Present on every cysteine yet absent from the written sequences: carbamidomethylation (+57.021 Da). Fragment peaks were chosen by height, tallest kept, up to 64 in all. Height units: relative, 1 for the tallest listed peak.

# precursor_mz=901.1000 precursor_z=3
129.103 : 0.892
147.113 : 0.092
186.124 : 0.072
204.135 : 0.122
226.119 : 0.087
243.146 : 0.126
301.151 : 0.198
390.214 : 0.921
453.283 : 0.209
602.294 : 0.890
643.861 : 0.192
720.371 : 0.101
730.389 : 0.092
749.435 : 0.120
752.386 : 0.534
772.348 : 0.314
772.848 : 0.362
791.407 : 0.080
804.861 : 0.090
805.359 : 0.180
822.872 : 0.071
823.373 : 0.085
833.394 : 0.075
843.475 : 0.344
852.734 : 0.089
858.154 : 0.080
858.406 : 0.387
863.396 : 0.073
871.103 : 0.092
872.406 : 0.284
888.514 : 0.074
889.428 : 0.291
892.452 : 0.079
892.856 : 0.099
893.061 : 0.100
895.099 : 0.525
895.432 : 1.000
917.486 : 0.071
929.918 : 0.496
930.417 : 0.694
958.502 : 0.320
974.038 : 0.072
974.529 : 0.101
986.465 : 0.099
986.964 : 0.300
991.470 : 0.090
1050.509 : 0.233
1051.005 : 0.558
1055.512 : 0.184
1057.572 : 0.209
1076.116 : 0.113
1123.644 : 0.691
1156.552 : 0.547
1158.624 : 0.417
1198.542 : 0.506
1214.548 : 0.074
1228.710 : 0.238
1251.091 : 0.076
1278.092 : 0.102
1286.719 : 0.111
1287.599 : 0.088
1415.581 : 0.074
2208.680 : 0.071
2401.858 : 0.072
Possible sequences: {"KGDYQKAYEDGCKTVDLKPDWGK": "high"}
Monoisotopic mass: 2700.2854 Da | Precursor error: -2.7 ppm | Source protein: Stress-induced-phosphoprotein 1 (STIP1, P31948) | Taxon: Homo sapiens
Labelled peaks: y1 147.11 | y2 204.14 | y3 390.21 | y5 602.29 | y6 730.39 | y7 843.48 | y8 958.50 | y9 1057.57 | y10 1158.62 | y11 1286.72 | y11++ 643.86 | y13++ 752.39 | y17++ 991.47 | y18++ 1055.51 | y22+++ 858.41 | b2 186.12 | b3 301.15 | b6 720.37 | b7 791.41 | b10 1198.54 | b12 1415.58 | b13++ 772.35 | b14++ 822.87 | b15++ 872.41 | b16++ 929.92 | b17++ 986.47 | b18++ 1050.51 | b20++ 1156.55 | b22++ 1278.09 | y1-H2O 129.10 | b15-H2O++ 863.40 | precursor-H2O+++ 895.10 | precursor-NH3+++ 895.43 | b13++ iso1 772.85 | b14++ iso1 823.37 | b16++ iso1 930.42 | b18++ iso1 1051.01

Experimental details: The biological source of the sample is Homo sapiens. Sample details: strain: K562; material: cytoplasmic fraction; extract: total protein; method: nanoLC-MS/MS Q Exactive Plus, data-dependent; fraction: unfractionated. Protease for the digest: trypsin. Fragmentation type: HCD.